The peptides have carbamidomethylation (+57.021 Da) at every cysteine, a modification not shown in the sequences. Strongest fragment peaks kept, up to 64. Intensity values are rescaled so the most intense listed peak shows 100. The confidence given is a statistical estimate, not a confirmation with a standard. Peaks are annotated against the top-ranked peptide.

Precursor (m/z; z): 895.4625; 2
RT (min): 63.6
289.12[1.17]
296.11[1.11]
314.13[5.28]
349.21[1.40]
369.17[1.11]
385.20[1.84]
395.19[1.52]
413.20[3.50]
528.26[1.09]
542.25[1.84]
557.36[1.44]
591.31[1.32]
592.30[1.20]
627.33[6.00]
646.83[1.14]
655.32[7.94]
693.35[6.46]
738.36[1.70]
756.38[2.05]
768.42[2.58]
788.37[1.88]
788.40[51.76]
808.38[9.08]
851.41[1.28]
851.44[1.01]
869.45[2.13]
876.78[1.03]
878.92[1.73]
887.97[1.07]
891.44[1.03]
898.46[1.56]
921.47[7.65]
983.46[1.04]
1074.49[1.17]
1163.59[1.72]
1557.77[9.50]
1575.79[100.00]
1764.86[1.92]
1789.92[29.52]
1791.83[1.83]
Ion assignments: 349.21: y_3 +TTK; 693.35: y_7; 808.38: y_8 +D; 921.47: y_9 +I; 1163.59: y_11 +EI; 1575.79: y_15; 788.40: y_15^2; 528.26: b_5; 627.33: b_6 +V; 756.38: b_7 +E; 869.45: b_8 +I; 1557.77: y_15-18; 738.36: b_7-18; 851.44: b_8-18; 1789.92: p; 314.13: PDT internal; 413.20: PDTV internal; 542.25: PDTVE internal; 655.32: PDTVEI internal
Rank 1: TIPDTVEIIDGGMVTTK, probability 50%; alternatively TLPDTVEIIDGGMVTTK, probability 50%
I/L variants: identical fragment masses.
Observed mass: 1788.910 Da

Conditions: Proteins were subjected to digestion with trypsin.